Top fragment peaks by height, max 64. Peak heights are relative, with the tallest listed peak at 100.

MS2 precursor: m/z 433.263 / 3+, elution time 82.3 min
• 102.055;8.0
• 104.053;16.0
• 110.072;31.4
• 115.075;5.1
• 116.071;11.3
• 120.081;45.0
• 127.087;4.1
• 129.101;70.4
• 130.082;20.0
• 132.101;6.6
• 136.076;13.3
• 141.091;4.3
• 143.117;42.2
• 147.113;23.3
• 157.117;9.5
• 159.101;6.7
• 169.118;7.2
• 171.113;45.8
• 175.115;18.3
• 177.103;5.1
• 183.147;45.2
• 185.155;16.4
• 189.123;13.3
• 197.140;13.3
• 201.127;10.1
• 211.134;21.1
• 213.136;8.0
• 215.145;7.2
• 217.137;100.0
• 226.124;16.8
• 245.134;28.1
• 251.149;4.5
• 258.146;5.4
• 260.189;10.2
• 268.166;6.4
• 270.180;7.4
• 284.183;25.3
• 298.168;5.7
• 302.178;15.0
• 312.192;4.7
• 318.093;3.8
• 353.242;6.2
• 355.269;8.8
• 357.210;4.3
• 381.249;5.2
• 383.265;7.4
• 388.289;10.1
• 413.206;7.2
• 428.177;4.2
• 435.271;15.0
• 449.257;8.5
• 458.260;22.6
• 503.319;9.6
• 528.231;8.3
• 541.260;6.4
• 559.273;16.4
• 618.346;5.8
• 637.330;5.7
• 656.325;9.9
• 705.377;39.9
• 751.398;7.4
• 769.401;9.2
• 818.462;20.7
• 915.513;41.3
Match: IGLVPLSDDKLK
ID confidence: 0.99
Other candidates: -
PTMs: none
Chemical formula: C59H104N14O18
Calculated monoisotopic mass: 1296.7653 Da
Intensity explained: 38%
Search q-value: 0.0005
What each peak is:
• 102.055;8.0 [?]
• 104.053;16.0 [?]
• 110.072;31.4 [?]
• 115.075;5.1 [?]
• 116.071;11.3 [?]
• 120.081;45.0 [?]
• 127.087;4.1 [?]
• 129.101;70.4 [y1-H2O]
• 130.082;20.0 [?]
• 132.101;6.6 [?]
• 136.076;13.3 [?]
• 141.091;4.3 [?]
• 143.117;42.2 [a2]
• 147.113;23.3 [y1]
• 157.117;9.5 [?]
• 159.101;6.7 [?]
• 169.118;7.2 [?]
• 171.113;45.8 [b2]
• 175.115;18.3 [?]
• 177.103;5.1 [?]
• 183.147;45.2 [?]
• 185.155;16.4 [?]
• 189.123;13.3 [?]
• 197.140;13.3 [?]
• 201.127;10.1 [?]
• 211.134;21.1 [?]
• 213.136;8.0 [?]
• 215.145;7.2 [?]
• 217.137;100.0 [?]
• 226.124;16.8 [?]
• 245.134;28.1 [?]
• 251.149;4.5 [?]
• 258.146;5.4 [?]
• 260.189;10.2 [?]
• 268.166;6.4 [?]
• 270.180;7.4 [internal-GLV]
• 284.183;25.3 [?]
• 298.168;5.7 [?]
• 302.178;15.0 [?]
• 312.192;4.7 [?]
• 318.093;3.8 [internal-SDD]
• 353.242;6.2 [?]
• 355.269;8.8 [a4]
• 357.210;4.3 [internal-DKL]
• 381.249;5.2 [?]
• 383.265;7.4 [b4]
• 388.289;10.1 [y3]
• 413.206;7.2 [internal-PLSD]
• 428.177;4.2 [?]
• 435.271;15.0 [?]
• 449.257;8.5 [y8-H2O^2+]
• 458.260;22.6 [y8^2+]
• 503.319;9.6 [y4]
• 528.231;8.3 [internal-PLSDD]
• 541.260;6.4 [?]
• 559.273;16.4 [?]
• 618.346;5.8 [y5]
• 637.330;5.7 [?]
• 656.325;9.9 [internal-PLSDDK]
• 705.377;39.9 [y6]
• 751.398;7.4 [?]
• 769.401;9.2 [?]
• 818.462;20.7 [y7]
• 915.513;41.3 [y8]

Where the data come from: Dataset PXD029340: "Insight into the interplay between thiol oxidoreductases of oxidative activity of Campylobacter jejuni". Sample: Campylobacter jejuni subsp. jejuni 81116. The peptides result from digestion with trypsin. The mass spectrometer used for acquisition was Q Exactive.